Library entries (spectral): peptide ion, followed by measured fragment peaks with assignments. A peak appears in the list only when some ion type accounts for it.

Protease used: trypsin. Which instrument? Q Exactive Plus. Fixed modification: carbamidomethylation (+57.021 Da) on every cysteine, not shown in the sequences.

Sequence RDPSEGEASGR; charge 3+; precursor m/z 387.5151
[102.055, 999] [immonium E]
[390.208, 938] [y4]
[175.119, 609] [y1]
[84.045, 577] [immonium E-H2O]
[319.172, 555] [y3]
[232.139, 512] [y2]
[438.209, 467] [b4-H2O]
[576.273, 423] [y6]
[456.220, 402] [b4]
[585.261, 326] [b5]
[272.133, 296] [b2]
[642.282, 269] [b6]
[557.263, 239] [a5]
[519.250, 201] [y5]
[158.092, 194] [y1-NH3]
[369.184, 188] [b3]
[112.087, 164] [immonium R-NH3]
[771.328, 144] [b7]
[567.252, 136] [b5-H2O]
Chance of being right: 0.99

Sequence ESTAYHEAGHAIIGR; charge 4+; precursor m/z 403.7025
[1060.562, 999] [y10]
[1223.626, 567] [y11]
[1294.661, 501] [y12]
[529.346, 446] [y5]
[345.224, 409] [y3]
[458.307, 400] [y4]
[923.504, 314] [y9]
[136.076, 241] [immonium Y]
[905.492, 171] [y9-H2O]
[175.119, 162] [y1]
[145.097, 141] [internal TA-CO]
[301.130, 139] [internal YH]
[794.464, 136] [y8]
[232.140, 107] [y2]
[173.091, 96] [internal TA]
[397.733, 81] [y8++]
[333.704, 67] [y6++]
[199.071, 66] [b2-H2O]
[267.110, 59] [internal HE]
[372.166, 49] [internal AYH]
[465.906, 43] [y13+++]
[158.092, 43] [y1-NH3]
[189.087, 42] [a2]
[215.114, 40] [y2-NH3]
Chance of being right: 0.99

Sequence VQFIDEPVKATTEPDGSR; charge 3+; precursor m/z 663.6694
[1761.864, 999] [y16]
[228.134, 300] [b2]
[1257.641, 241] [y12]
[531.255, 225] [y5]
[933.422, 178] [y9]
[751.357, 165] [y14++]
[319.171, 118] [y3]
[807.901, 103] [y15++]
[1368.666, 100] [y13-H2O]
[175.119, 93] [y1]
[375.201, 90] [b3]
[693.841, 83] [y13++]
[761.340, 76] [y7]
[862.382, 69] [y8]
[211.108, 58] [b2-NH3]
[197.128, 52] [internal PV]
[169.134, 50] [internal PV-CO]
[1061.516, 49] [y10]
[325.223, 41] [internal PVK]
Chance of being right: 0.99